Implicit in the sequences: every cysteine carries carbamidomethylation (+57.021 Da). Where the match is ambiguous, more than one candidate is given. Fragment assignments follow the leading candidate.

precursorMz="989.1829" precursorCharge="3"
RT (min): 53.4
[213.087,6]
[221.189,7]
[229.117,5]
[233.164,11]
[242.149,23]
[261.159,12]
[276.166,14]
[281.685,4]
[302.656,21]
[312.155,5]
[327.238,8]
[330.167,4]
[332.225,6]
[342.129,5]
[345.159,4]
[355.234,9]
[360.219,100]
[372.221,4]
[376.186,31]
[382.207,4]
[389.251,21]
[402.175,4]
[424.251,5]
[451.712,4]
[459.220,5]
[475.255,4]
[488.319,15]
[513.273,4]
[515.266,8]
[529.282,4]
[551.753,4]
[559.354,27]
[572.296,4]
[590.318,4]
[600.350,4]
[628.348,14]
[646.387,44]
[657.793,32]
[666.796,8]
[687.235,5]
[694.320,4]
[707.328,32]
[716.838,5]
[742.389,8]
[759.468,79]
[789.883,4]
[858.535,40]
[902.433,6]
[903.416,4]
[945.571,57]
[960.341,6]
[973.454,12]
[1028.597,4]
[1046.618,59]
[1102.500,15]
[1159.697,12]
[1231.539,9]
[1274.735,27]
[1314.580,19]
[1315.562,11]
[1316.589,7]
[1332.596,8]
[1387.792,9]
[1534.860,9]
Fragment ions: 276.166 y2 | 389.251 y3 | 488.319 y4 | 559.354 y5 | 646.387 y6 | 759.468 y7 | 858.535 y8 | 945.571 y9 | 1046.618 y10 | 1159.697 y11 | 1274.735 y12 | 1387.792 y13 | 1534.860 y14 | 242.149 b3 | 355.234 b4 | 515.266 b5 | 628.348 b6 | 742.389 b7 | 902.433 b8 | 973.454 b9 | 1102.500 b10 | 1231.539 b11 | 1332.596 b12 | 372.221 y3-NH3 | 1028.597 y10-H2O | 1314.580 b12-H2O | 1315.562 b12-NH3 | 327.238 a4 | 600.350 a6 | 229.117 internal LD | 233.164 internal FL-CO | 261.159 internal FL | 312.155 internal ETV-H2O | 330.167 internal ETV | 345.159 internal ALC | 376.186 internal FLD | 475.255 internal VFLD
Plausible peptides:
* VAALCLNCAEETVFLDLTSVISAVLTR (prob. 99%)
Mods: only the fixed ones
Theoretical neutral mass: 2964.5300 Da
Bonds covered: 23 of 26
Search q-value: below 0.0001
Protein's organism: Echinococcus multilocularis
Observed mass: 2964.527 Da

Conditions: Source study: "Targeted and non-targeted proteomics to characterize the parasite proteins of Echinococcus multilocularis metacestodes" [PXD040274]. organism=Echinococcus multilocularis. Conditions of this sample: material: metacestode vesicle tissue; method: nanoLC C18, Q Exactive, data-dependent label-free. The proteins had been digested by trypsin. Dissociation method: HCD.